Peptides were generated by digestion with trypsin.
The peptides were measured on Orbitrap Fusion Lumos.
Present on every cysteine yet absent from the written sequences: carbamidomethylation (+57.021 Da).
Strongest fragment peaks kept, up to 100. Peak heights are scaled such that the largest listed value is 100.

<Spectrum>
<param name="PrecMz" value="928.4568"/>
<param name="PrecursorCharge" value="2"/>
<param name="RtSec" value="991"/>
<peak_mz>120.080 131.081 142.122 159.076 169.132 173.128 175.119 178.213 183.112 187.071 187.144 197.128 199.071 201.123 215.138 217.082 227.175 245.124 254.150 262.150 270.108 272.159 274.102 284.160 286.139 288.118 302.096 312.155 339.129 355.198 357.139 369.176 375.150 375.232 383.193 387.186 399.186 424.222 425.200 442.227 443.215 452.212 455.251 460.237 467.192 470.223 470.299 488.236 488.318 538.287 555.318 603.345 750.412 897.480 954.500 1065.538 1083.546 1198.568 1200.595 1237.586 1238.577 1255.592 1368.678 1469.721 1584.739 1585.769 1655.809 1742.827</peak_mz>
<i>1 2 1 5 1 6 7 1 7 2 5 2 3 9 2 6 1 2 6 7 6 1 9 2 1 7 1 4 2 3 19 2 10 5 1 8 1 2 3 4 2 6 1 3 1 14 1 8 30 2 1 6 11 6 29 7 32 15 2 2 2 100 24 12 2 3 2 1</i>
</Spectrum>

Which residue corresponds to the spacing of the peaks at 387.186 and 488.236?
Difference 101.050, in line with threonine (T) (residue mass 101.048).

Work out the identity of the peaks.
| m/z | ion |
|---|---|
| 175.119 | y1 +R |
| 262.150 | y2 +S |
| 375.232 | y3 +L |
| 488.318 | y4 +L |
| 603.345 | y5 +D |
| 750.412 | y6 +F |
| 897.480 | y7 +F |
| 954.500 | y8 +G |
| 1083.546 | y9 +E |
| 1198.568 | y10 +D |
| 1255.592 | y11 +G |
| 1368.678 | y12 +I |
| 1469.721 | y13 +T |
| 1584.739 | y14 +D |
| 1742.827 | y16 +SA |
| 201.123 | b2 +IS |
| 272.159 | b3 +A |
| 387.186 | b4 +D |
| 488.236 | b5 +T |
| 245.124 | y2-NH3 |
| 1065.538 | y9-H2O |
| 1237.586 | y11-H2O |
| 1238.577 | y11-NH3 |
| 183.112 | b2-H2O |
| 254.150 | b3-H2O |
| 369.176 | b4-H2O |
| 470.223 | b5-H2O |
| 173.128 | a2 |
| 460.237 | a5 |
| 131.081 | internal SA-CO |
| 159.076 | internal SA |
| 187.071 | internal AD |
| 187.144 | internal TI-CO |
| 197.128 | internal TI-H2O |
| 199.071 | internal DT-H2O |
| 215.138 | internal TI |
| 217.082 | internal DT |
| 227.175 | internal LL |
| 270.108 | internal ADT-H2O |
| 274.102 | internal SAD |
| 286.139 | internal IGD |
| 288.118 | internal ADT |
| 302.096 | internal GDE |
| 375.150 | internal SADT |
| 467.192 | internal GFFD |
| 120.080 | F immonium |

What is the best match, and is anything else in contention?
ISADTIGDEGFFDLLSR
Chance of being right: 99%